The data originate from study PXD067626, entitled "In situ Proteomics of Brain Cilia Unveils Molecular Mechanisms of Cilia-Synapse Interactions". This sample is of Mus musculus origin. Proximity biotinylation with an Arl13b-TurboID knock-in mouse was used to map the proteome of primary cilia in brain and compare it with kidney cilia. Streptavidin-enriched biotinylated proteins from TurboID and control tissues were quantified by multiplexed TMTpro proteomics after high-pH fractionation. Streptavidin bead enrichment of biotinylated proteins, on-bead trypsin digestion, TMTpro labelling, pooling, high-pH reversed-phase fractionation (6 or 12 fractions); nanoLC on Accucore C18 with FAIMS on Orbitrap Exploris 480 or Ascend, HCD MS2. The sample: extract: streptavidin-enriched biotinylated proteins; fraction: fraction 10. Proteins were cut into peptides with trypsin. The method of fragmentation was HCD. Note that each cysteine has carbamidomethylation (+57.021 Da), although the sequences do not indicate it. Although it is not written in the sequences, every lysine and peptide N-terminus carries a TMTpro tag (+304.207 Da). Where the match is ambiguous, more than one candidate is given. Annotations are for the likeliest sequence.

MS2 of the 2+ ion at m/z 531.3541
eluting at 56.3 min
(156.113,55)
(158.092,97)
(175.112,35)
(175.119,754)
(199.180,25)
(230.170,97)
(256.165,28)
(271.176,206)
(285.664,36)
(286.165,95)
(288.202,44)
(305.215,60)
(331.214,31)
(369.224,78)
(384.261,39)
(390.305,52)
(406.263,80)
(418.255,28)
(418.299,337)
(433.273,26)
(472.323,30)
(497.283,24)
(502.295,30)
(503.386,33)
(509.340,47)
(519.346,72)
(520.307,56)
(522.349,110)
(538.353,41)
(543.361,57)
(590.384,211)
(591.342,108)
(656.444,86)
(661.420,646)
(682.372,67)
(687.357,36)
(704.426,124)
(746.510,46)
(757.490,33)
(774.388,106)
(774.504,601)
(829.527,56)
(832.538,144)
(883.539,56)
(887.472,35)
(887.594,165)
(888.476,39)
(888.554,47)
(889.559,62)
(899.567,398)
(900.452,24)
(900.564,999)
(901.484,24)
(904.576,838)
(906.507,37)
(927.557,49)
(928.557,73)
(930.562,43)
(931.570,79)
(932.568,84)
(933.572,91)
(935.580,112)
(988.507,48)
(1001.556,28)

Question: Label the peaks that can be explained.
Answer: 175.119 [y1 +R], 288.202 [y2 +I], 472.323 [y4 +AI], 543.361 [y5 +A], 656.444 [y6 +L], 406.263 [b1 +T], 519.346 [b2 +L], 590.384 [b3 +A], 661.420 [b4 +A], 774.504 [b5 +I], 887.594 [b6 +I], 158.092 [y1-17], 271.176 [y2-17], 384.261 [y3-17], 746.510 [a5], 522.349 [precursor-18^2+], 256.165 [internal-LAA], 305.215 [intact tag]

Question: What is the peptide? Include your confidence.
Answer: TLAAIIR (confidence 99%)